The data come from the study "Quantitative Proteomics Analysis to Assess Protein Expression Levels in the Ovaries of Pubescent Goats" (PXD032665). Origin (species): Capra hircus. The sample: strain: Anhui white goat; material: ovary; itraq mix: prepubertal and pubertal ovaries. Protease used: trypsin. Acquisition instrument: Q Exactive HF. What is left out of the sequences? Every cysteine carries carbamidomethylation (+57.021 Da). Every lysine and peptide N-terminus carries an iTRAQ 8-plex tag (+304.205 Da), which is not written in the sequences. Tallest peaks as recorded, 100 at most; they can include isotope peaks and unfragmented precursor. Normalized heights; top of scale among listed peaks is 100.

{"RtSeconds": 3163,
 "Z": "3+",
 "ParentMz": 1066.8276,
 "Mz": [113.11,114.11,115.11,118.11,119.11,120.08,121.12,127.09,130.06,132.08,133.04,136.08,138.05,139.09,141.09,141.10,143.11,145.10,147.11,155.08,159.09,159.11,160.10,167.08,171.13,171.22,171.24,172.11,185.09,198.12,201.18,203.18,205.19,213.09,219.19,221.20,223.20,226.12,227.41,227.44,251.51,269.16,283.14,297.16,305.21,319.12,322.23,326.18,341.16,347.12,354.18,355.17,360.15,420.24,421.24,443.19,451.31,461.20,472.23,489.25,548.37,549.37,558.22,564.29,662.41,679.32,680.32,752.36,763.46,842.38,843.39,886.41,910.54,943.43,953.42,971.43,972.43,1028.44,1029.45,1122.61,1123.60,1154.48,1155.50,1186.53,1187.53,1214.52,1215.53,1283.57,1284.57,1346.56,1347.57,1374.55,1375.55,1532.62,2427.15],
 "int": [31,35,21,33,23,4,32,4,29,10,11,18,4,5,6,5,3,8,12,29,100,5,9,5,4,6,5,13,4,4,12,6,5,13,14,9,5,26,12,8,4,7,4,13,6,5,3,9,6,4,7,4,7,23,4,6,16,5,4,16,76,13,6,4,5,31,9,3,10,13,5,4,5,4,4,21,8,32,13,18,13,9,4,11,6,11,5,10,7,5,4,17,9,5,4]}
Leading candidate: DGSDYEGWCWPGAAGYPDFTNPK
Match probability: 0.99
PTMs: only the fixed ones
Molecular formula: C131[13C]14H200N34[15N]2O44S
Calculated mass: 3197.4650 Da
Precursor mass error: -1.3 ppm
Explained intensity: 70%
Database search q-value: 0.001
Observed mass: 3197.461 Da
Order taken from the database: G2-S3, W10-Y16, P17-D18
Annotation:
- 451.31: y1
- 548.37: y2
- 662.41: y3
- 763.46: y4
- 910.54: y5
- 1122.61: y7
- 420.24: b1
- 564.29: b3
- 679.32: b4
- 842.38: b5
- 971.43: b6
- 1028.44: b7
- 1214.52: b8
- 1374.55: b9
- 953.42: b6-H2O
- 1186.53: a8
- 1346.56: a9
- 127.09: internal-PG-CO
- 155.08: internal-PG
- 185.09: internal-PD-CO
- 213.09: internal-PD
- 226.12: internal-PGA
- 297.16: internal-PGAA
- 341.16: internal-WPG
- 354.18: internal-PGAAG
- 360.15: internal-PDF
- 461.20: internal-PDFT
- 133.04: immonium C(cam)
- 136.08: immonium Y
- 159.09: immonium W
- 113.11: tag reporter
- 114.11: tag reporter
- 115.11: tag reporter
- 118.11: tag reporter
- 119.11: tag reporter
- 121.12: tag reporter
- 160.10: immonium W+i
- 421.24: b1+i
- 549.37: y2+i
- 680.32: b4+i
- 843.39: b5+i
- 972.43: b6+i
- 1029.45: b7+i
- 1187.53: a8+i
- 1215.53: b8+i
- 1347.57: a9+i
- 1375.55: b9+i